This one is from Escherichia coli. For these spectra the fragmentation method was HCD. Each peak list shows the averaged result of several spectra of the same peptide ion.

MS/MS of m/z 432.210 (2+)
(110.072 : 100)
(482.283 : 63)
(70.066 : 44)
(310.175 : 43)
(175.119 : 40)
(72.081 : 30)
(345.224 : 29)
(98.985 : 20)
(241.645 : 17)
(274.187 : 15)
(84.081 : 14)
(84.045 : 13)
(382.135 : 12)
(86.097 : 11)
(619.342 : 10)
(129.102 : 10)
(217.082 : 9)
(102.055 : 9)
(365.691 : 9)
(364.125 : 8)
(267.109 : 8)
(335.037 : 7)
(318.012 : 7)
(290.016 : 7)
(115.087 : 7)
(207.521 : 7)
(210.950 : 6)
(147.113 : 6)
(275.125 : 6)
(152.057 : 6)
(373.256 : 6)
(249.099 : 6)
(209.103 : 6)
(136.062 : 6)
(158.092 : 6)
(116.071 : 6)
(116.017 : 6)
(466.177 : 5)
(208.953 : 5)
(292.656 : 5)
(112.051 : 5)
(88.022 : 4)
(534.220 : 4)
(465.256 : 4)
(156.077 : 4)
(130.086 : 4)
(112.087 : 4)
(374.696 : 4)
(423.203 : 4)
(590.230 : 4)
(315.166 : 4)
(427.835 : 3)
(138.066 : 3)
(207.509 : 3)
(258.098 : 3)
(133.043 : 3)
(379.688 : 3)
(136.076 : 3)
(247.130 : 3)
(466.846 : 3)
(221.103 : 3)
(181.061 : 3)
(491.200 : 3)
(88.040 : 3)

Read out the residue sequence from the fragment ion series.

Precursor at m/z 432.210 and 2+, hence neutral mass 862.405 Da.

y series from the C-terminal end, starting value H2O + H+ (19.018):
y1 175.119: +156.101 = R
y2 274.187: +99.068 = V
y3 345.224: +71.037 = A
y4 482.283: +137.059 = H
y5 619.342: +137.059 = H
Step from the final y ion to the whole peptide (MH+): 244.07 = a mass that would fit D + E, or M(+15.99) + P

b fragments, read from the N-terminus, starting with one proton (1.007):
b? 382.135: +381.128 = residues left unassigned
b? 590.230: +208.095 = a mass that would fit A + H
Going from the last b ion to the whole peptide (MH+ minus water): 255.17 = a mass that would fit R + V

These steps get as far as [244.07 Da]HHAVR, leaving the gaps open.

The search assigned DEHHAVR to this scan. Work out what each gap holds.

- DE: calculated 244.070, observed 244.07
Total: 862.405 Da calculated, 862.405 Da from the precursor.

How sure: 99%
Peak identities:
y1+: 175.119
y2+: 274.187
y3+: 345.224
y4+: 482.283
y4++: 241.645
y5+: 619.342
y5++: 310.175
y6++: 374.696
b3+: 382.135
b5+: 590.230
y1-NH3+: 158.092
y4-NH3+: 465.256
y6-H2O++: 365.691
b3-H2O+: 364.125
a1+: 88.040
a2+: 217.082
parent-H2O++: 423.203
internal-HA: 209.103
internal-HH-CO: 247.130
internal-EH-H2O: 249.099
internal-EH: 267.109
internal-HH: 275.125
immonium V: 72.081
immonium E-H2O: 84.045
immonium E: 102.055
immonium H: 110.072
immonium R-NH3: 112.087